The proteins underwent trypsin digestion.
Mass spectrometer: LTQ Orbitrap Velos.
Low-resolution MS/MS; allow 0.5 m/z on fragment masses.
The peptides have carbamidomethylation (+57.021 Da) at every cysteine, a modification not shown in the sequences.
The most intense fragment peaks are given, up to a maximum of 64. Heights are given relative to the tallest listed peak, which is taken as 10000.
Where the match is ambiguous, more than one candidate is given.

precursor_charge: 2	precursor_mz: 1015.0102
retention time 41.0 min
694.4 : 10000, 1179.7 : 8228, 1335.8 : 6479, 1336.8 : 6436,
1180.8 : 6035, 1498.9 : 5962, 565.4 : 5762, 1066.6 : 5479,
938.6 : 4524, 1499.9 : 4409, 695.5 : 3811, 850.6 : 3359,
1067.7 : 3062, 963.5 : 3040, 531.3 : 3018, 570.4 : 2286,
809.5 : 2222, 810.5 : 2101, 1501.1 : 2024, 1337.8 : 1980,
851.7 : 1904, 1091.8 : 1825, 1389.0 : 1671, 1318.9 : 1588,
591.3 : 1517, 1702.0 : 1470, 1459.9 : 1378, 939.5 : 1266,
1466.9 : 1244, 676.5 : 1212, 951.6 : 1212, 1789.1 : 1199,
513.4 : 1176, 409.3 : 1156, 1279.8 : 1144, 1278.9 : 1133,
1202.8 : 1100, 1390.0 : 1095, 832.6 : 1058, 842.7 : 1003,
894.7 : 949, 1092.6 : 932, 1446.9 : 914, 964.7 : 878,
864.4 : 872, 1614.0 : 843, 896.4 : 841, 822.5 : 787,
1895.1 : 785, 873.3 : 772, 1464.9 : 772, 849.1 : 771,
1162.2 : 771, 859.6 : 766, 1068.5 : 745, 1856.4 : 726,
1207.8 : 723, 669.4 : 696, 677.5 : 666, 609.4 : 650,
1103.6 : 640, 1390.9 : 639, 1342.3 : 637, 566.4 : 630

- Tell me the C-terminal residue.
  The residue is arginine (R).

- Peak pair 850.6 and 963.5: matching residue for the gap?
  The two peaks differ by 112.9; this matches leucine or isoleucine (L/I), residue mass 113.1.

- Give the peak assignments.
  409.3 y3, 513.4 b5-18, 531.3 b5, 565.4 y5, 566.4 y5 isotope, 676.5 b6-18 or y6-18, 694.4 y6 or b6, 809.5 y7, 822.5 a8, 832.6 b8-18, 850.6 b8, 851.7 b8 isotope, 894.7 y16^2+, 938.6 y8, 939.5 y8 isotope, 963.5 b9, 964.7 b9 isotope, 1066.6 y9, 1067.7 y9 isotope, 1091.8 b10, 1092.6 b10 isotope, 1179.7 y10, 1180.8 y10 isotope, 1202.8 b11-18, 1278.9 y11, 1279.8 y11 isotope, 1318.9 b12-17 or y12-17, 1335.8 y12, 1336.8 y12 isotope, 1446.9 b13-18, 1464.9 b13, 1498.9 y13, 1499.9 y13 isotope, 1614.0 y14

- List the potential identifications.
  KLSSDYGVLKEDEGVAYR, confident

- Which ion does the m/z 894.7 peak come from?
  The identity of the m/z 894.7 peak is y16^2+: the last 16 residues (SSDYGVLKEDEGVAYR), charge 2+.

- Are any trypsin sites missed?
  Cleavage was missed after K1 and K10, for a total of 2.

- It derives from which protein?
  Peroxiredoxin 2 (PRDX2, A0AC11D8D1), residues 113 to 130; it is shared, with other genes numbering 1.